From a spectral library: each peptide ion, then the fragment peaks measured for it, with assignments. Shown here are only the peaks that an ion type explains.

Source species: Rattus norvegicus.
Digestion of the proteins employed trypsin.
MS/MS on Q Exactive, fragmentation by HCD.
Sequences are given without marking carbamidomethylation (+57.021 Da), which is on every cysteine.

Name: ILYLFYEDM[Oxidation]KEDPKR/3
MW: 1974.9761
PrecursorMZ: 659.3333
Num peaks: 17
175.119 33 y1
199.181 100 a2
227.176 56 b2
258.146 7 y4++
390.240 17 b3
400.267 94 y3
424.224 11 internal YLF
515.293 9 y4
644.332 14 y5
663.800 9 y10++
737.340 14 y11++
772.424 8 y6
875.408 18 y13++
919.461 8 y7
1034.492 10 y8
1163.535 12 y9
1326.577 9 y10
Probability: 99%

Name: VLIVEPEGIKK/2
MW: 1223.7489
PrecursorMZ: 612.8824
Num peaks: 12
147.113 24 y1
185.165 91 a2
213.160 100 b2
275.207 8 y2
326.244 22 b3
397.210 10 internal PEGI
445.315 7 y4
671.408 58 y6
782.435 10 y7-H2O
800.452 31 y7
899.520 67 y8
1012.603 50 y9
Probability: 99%

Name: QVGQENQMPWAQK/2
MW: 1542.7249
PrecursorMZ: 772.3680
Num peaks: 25
147.113 27 y1
159.092 10 immonium W
200.140 54 a2
210.124 9 b2-H2O
211.108 11 b2-NH3
228.134 25 b2
257.161 12 a3
258.145 19 y2-NH3
275.172 13 y2
285.157 18 b3
346.209 26 y3
355.177 9 internal PWA
396.189 11 b4-NH3
483.236 10 internal PWAQ
525.231 10 b5-NH3
532.289 9 y4
629.341 100 y5
760.381 21 y6
763.366 14 prec-H2O++
767.328 14 b7-NH3
897.395 13 b8-H2O
898.379 9 b8-NH3
1002.480 22 y8
1131.526 16 y9
1316.604 38 y11
Probability: 99%

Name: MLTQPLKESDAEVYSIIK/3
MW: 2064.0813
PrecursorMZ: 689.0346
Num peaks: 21
147.113 27 y1
187.145 9 y3++
217.137 100 a2
242.187 7 y2-H2O
245.132 33 b2
260.196 16 y2
339.241 11 internal PLK
346.180 12 b3
373.281 6 y3
460.312 12 y4
468.285 8 internal PLKE
623.376 19 y5
722.441 13 y6
796.430 25 y14++
851.477 14 y7
903.460 12 b16++
922.515 9 y8
1037.548 8 y9
1124.576 16 y10
1253.625 14 y11
1591.865 9 y14
Probability: 99%